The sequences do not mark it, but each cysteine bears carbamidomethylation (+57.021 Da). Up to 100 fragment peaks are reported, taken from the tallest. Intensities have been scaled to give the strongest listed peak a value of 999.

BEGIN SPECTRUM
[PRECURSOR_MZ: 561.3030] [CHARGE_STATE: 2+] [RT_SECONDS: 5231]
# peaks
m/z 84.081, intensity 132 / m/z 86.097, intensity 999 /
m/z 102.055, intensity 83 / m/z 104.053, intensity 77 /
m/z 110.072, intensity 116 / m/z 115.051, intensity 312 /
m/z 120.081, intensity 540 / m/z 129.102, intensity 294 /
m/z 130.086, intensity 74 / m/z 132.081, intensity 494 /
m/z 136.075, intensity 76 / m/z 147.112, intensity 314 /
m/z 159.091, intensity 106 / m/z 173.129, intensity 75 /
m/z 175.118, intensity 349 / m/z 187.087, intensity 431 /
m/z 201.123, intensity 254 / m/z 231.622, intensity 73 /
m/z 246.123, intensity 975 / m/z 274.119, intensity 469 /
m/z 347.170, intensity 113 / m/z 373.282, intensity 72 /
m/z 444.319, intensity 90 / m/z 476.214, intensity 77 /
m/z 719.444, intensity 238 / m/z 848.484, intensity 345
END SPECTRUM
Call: SWEFQALLK [0.99]
PTMs: none
Mass error: -0.2 ppm
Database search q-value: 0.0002
Neutral mass: 1120.591 Da
Order not fixed by the main ion series: S1-W2, F4-Q5
Peaks accounted for:
| m/z | ion |
|---|---|
| 147.11 | y1+ |
| 373.28 | y3+ |
| 444.32 | y4+ |
| 719.44 | y6+ |
| 848.48 | y7+ |
| 274.12 | b2+ |
| 129.10 | y1-H2O+ |
| 130.09 | y1-NH3+ |
| 246.12 | a2+ |
| 347.17 | internal-FQA |
| 476.21 | internal-EFQA |
| 84.08 | immonium K-NH3 |
| 86.10 | immonium L/I |
| 102.06 | immonium E |
| 120.08 | immonium F |
| 159.09 | immonium W |

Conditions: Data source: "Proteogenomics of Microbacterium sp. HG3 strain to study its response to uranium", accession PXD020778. Origin (species): Microbacterium sp. Conditions of this sample: strain: HG3. The proteins were cleaved with trypsin. For these measurements the instrument was Q Exactive HF.